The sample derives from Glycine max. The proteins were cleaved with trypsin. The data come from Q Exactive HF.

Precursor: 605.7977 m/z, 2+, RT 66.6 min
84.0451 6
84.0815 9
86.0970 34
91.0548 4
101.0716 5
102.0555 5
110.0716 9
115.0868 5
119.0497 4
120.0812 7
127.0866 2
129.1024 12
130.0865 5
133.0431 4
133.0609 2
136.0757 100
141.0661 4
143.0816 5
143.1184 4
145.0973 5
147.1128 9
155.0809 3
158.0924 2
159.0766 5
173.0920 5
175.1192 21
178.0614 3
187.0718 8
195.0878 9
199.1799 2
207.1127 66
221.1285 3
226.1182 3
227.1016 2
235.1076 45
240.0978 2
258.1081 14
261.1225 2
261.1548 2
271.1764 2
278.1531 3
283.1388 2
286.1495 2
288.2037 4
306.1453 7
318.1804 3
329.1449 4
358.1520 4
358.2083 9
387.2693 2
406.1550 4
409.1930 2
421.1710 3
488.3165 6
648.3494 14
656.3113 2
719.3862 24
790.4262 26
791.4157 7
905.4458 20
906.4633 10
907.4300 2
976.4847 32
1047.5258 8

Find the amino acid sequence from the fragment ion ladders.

Precursor m/z 605.7977, charge 2+, neutral mass 1209.581 Da.

y ladder, starting at 19.018 for water plus a proton, read from the C-terminus:
y1 175.1192: +156.1014 = R
y2 288.2037: +113.0845 = L/I
y3 387.2693: +99.0656 = V
y4 488.3165: +101.0472 = T
y5 648.3494: +160.0329 = C(+57.02)
y6 719.3862: +71.0368 = A
y7 790.4262: +71.0400 = A
y8 905.4458: +115.0196 = D
y9 976.4847: +71.0389 = A
y10 1047.5258: +71.0411 = A
From the final y ion to the whole peptide (MH+): 163.06 = Y

b-ion series, N-terminus onward, starting at 1.007 (a proton):
b2 235.1076: +234.1003 = a gap that could be A + Y, or F + S, or H + P
b3 306.1453: +71.0377 = A
b4 421.1710: +115.0257 = D

Answer: the peptide is YAADAAC[Carbamidomethyl]TVLR, with calculated mass 1209.581 Da. Caveat: nothing in these steps tells L from I.

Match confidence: 99%
Explained peaks:
immonium L/I	86.10
internal AA-28	115.09
immonium C(cam)	133.04
immonium Y	136.08
internal AA	143.08
y1-17	158.09
internal AD-28	159.08
y1	175.12
internal AD	187.07
a2	207.11
b2	235.11
internal AAD	258.11
y2-17	271.18
a3	278.15
y2	288.20
b3	306.15
internal AADA	329.14
y3	387.27
b4	421.17
y4	488.32
y5	648.35
y6	719.39
y7	790.43
y8	905.45
y9	976.48
y10	1047.53